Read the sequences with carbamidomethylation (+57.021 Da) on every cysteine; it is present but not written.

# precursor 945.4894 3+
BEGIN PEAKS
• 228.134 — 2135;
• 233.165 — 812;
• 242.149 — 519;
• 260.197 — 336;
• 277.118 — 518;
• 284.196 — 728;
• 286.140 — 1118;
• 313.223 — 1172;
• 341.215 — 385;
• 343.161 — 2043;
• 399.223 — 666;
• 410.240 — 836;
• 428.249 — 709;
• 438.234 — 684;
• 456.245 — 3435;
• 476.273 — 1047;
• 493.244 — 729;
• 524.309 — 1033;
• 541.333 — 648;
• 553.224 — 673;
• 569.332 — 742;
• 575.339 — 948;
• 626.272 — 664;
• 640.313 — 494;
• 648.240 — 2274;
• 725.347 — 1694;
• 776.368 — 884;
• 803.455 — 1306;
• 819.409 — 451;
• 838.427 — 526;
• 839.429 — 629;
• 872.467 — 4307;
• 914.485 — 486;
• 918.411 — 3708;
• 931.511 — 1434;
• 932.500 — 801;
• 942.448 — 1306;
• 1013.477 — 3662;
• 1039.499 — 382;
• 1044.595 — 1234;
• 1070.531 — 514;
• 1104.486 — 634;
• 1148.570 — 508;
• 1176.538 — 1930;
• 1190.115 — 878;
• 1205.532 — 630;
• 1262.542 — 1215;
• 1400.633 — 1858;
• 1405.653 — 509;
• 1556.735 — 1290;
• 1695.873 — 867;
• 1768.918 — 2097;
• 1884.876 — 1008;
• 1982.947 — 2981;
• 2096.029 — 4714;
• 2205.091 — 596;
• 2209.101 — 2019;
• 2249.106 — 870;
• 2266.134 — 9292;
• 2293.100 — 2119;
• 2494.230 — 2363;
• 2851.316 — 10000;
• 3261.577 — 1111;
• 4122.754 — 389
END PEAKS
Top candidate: LGGLDIGILVNNVGVSHYPEFFTNMK (confidence 0.99)
Mods: none | Monoisotopic mass: 2833.4473 Da | Precursor error: -0.3 ppm | Source protein: Uncharacterized protein (NEMVEDRAFT_v1g104066, A7S4A6) | Residues: 75-100 | Species: Nematostella vectensis | Order not shown by the fragments: L1-G3, N11-V13, G14-V15, S16-H17, P19-F21, T23-K26
Peak annotations: b(3) = 228.134, int(EF) = 277.118, int(IGI) = 284.196, int(GLD) = 286.140, a(4) = 313.223, b(4) = 341.215, int(GGLD) = 343.161, int(GLDI) = 399.223, a(5) = 428.249, b(5)-H2O = 438.234, b(5) = 456.245, y(4) = 493.244, a(6) = 541.333, b(6) = 569.332, y(5) = 640.313, y(16)²⁺ = 942.448, y(8) = 1013.477, y(9) = 1176.538, y(21)²⁺ = 1190.115, y(11) = 1400.633, y(13) = 1556.735, y(17) = 1982.947, y(18) = 2096.029, y(19) = 2209.101, y(20)-NH3 = 2249.106, y(20) = 2266.134, y(22) = 2494.230

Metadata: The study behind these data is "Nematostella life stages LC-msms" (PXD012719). The biological source of the sample is Nematostella vectensis. The proteins were cleaved with trypsin. The spectra were recorded on Q Exactive. Fragment m/z values are singly charged equivalents where a charge could be assigned, and as recorded otherwise.